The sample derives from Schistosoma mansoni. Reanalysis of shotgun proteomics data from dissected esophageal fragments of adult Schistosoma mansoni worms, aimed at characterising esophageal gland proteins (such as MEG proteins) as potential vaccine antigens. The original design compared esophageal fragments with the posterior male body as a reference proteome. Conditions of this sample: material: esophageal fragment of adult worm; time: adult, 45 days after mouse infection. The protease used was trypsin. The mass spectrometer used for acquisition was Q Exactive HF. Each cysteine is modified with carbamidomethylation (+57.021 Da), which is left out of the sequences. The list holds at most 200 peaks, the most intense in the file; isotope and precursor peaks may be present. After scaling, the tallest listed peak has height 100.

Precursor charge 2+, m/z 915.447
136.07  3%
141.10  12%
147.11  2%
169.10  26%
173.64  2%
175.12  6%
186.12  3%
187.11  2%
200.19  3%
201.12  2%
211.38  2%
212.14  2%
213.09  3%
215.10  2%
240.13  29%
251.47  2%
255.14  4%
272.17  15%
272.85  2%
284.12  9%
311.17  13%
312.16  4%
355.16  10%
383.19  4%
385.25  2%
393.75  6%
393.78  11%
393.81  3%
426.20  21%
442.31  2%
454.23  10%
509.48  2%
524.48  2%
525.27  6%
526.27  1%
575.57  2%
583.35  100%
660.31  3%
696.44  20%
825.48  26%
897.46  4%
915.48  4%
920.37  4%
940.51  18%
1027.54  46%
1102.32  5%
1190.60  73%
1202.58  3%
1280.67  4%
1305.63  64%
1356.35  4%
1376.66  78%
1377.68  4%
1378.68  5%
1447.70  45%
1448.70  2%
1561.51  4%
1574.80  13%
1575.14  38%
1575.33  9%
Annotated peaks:
mz,ion
136.07,imm(Y)
141.10,internal-PA-CO
169.10,internal-PA
175.12,y(1)+
187.11,a(2)+
213.09,internal-DP
215.10,b(2)+
240.13,internal-PAA
255.14,y(2)-NH3+
272.17,y(2)+
284.12,internal-DPA
311.17,internal-PAAA
312.16,b(3)+
355.16,internal-DPAA
383.19,b(4)+
385.25,y(3)+
426.20,internal-PAAAD
454.23,b(5)+
525.27,b(6)+
526.27,b(6)+ iso1
583.35,y(5)+
696.44,y(6)+
825.48,y(7)+
940.51,y(8)+
1027.54,y(9)+
1190.60,y(10)+
1305.63,y(11)+
1376.66,y(12)+
1377.68,y(12)+ iso1
1378.68,y(12)+ iso2
1447.70,y(13)+
1448.70,y(13)+ iso1
Rank 1: VDPAAADYSDEIPTLPR - very high
Elemental formula: C80H124N20O29 | Explained intensity: 82% | Bond coverage: 14 of 16 | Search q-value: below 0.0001 | Protein: Protein RER1 (G4VBM7) | Protein positions: 84-100 | Organism: Schistosoma mansoni | Order taken from the database: V1-D2, P13-T14